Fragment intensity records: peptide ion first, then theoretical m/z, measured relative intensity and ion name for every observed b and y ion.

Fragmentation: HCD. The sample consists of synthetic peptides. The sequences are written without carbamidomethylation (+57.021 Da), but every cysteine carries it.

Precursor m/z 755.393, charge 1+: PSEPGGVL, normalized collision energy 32
185.09		5.0 (b2+)
314.13		15.0 (b3+)
442.27		100.0 (y5+)
525.23		4.0 (b6+)
624.30		22.0 (b7+)

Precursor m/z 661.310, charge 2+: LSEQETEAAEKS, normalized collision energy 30
201.12		63.0 (b2+)
234.14		74.0 (y2+)
330.17		11.0 (b3+)
363.19		28.0 (y3+)
434.22		58.0 (y4+)
458.22		22.0 (b4+)
496.73		17.0 (y9++)
505.26		59.0 (y5+)
561.25		14.0 (y10++)
587.27		10.0 (b5+)
604.77		8.0 (y11++)
634.30		38.0 (y6+)
735.35		80.0 (y7+)
864.39		100.0 (y8+)
992.45		74.0 (y9+)
1121.50		54.0 (y10+)
1208.53		83.0 (y11+)

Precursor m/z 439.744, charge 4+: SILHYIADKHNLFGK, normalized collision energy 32
147.11		40.0 (y1+)
201.12		44.0 (b2+)
204.13		76.0 (y2+)
307.67		2.0 (b5++)
314.21		3.0 (b3+)
351.20		61.0 (y3+)
358.20		68.0 (y6++)
422.25		57.0 (y7++)
451.27		18.0 (b4+)
464.29		22.0 (y4+)
479.76		16.0 (y8++)
481.59		94.0 (y12+++)
515.28		66.0 (y9++)
519.28		43.0 (y13+++)
571.82		49.0 (y10++)
578.33		58.0 (y5+)
589.82		20.0 (b10++)
614.33		10.0 (b5+)
653.35		100.0 (y11++)
715.39		59.0 (y6+)
721.88		17.0 (y12++)
727.41		3.0 (b6+)
778.42		2.0 (y13++)
843.48		14.0 (y7+)
958.51		13.0 (y8+)
1029.55		39.0 (y9+)
1142.63		8.0 (y10+)

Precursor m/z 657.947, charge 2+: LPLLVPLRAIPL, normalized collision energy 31
211.14		59.0 (b2+)
229.15		54.0 (y2+)
324.23		70.0 (b3+)
342.24		4.0 (y3+)
390.26		2.0 (y7++)
437.31		23.0 (b4+)
487.33		12.0 (b9++)
536.38		14.0 (b5+)
543.87		5.0 (b10++)
601.41		6.0 (y11++)
779.51		100.0 (y7+)
878.58		36.0 (y8+)
973.66		12.0 (b9+)
991.67		26.0 (y9+)
1086.74		16.0 (b10+)
1104.75		19.0 (y10+)
1201.80		3.0 (y11+)

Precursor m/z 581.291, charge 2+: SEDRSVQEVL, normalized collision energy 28
132.10		11.0 (y1+)
217.08		5.0 (b2+)
231.17		12.0 (y2+)
360.21		1.0 (y3+)
401.69		14.0 (b7++)
466.21		37.0 (b8++)
488.21		2.0 (b4+)
515.74		3.0 (b9++)
575.24		2.0 (b5+)
674.31		18.0 (b6+)
802.37		29.0 (b7+)
931.41		100.0 (b8+)
945.50		3.0 (y8+)
1030.48		17.0 (b9+)

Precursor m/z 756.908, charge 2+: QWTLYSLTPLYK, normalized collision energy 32
147.11		13.0 (y1+)
310.18		35.0 (y2+)
315.15		22.0 (b2+)
416.19		12.0 (b3+)
423.26		3.0 (y3+)
520.31		100.0 (y4+)
529.28		4.0 (b4+)
621.36		25.0 (y5+)
734.44		11.0 (y6+)
821.48		54.0 (y7+)
984.54		59.0 (y8+)
1097.62		18.0 (y9+)
1198.67		34.0 (y10+)

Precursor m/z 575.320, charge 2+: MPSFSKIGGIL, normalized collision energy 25
132.10		7.0 (y1+)
229.10		12.0 (b2+)
245.19		3.0 (y2+)
316.13		6.0 (b3+)
453.23		1.0 (b9++)
461.27		2.0 (y9++)
463.20		3.0 (b4+)
472.31		1.0 (y5+)
509.80		100.0 (y10++)
550.23		2.0 (b5+)
600.41		4.0 (y6+)
678.33		1.0 (b6+)
687.44		16.0 (y7+)
791.41		3.0 (b7+)
834.51		11.0 (y8+)
848.43		1.0 (b8+)
905.45		6.0 (b9+)
921.54		35.0 (y9+)
1018.59		29.0 (y10+)

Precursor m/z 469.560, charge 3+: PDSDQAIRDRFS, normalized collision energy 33
106.05		3.0 (y1+)
213.09		6.0 (b2+)
253.12		1.0 (y2+)
300.12		2.0 (b3+)
409.22		6.0 (y3+)
415.15		2.0 (b4+)
432.74		2.0 (y7++)
496.77		27.0 (y8++)
524.25		2.0 (y4+)
554.28		8.0 (y9++)
597.80		48.0 (y10++)
655.31		100.0 (y11++)

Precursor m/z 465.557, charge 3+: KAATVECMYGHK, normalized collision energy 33
147.11		35.0 (y1+)
200.14		9.0 (b2+)
252.63		9.0 (y4++)
271.18		13.0 (b3+)
284.17		40.0 (y2+)
300.67		6.0 (b6++)
318.15		6.0 (y5++)
341.19		64.0 (y3+)
372.22		33.0 (b4+)
398.17		17.0 (y6++)
462.69		5.0 (y7++)
471.29		62.0 (b5+)
504.26		100.0 (y4+)
512.22		8.0 (y8++)
562.75		7.0 (y9++)
598.27		5.0 (y10++)
600.34		40.0 (b6+)
624.78		4.0 (b11++)
633.78		6.0 (y11++)
635.30		67.0 (y5+)
760.37		18.0 (b7+)
795.33		60.0 (y6+)
891.41		5.0 (b8+)
924.37		38.0 (y7+)
1023.44		9.0 (y8+)
1111.49		1.0 (b10+)
1124.49		4.0 (y9+)

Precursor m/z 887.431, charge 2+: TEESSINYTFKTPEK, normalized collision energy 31
147.11		17.0 (y1+)
231.10		89.0 (b2+)
276.16		7.0 (y2+)
360.14		39.0 (b3+)
373.21		100.0 (y3+)
447.17		11.0 (b4+)
474.26		49.0 (y4+)
534.20		10.0 (b5+)
564.29		3.0 (y9++)
602.35		20.0 (y5+)
620.83		3.0 (y10++)
647.29		4.0 (b6+)
664.35		6.0 (y11++)
707.86		16.0 (y12++)
749.42		22.0 (y6+)
761.33		4.0 (b7+)
772.39		27.0 (y13++)
836.91		5.0 (y14++)
850.47		36.0 (y7+)
924.39		7.0 (b8+)
1013.53		26.0 (y8+)
1127.57		58.0 (y9+)
1240.66		18.0 (y10+)
1300.61		2.0 (b11+)
1327.69		18.0 (y11+)
1401.65		13.0 (b12+)
1414.72		18.0 (y12+)
1543.76		11.0 (y13+)
1627.75		2.0 (b14+)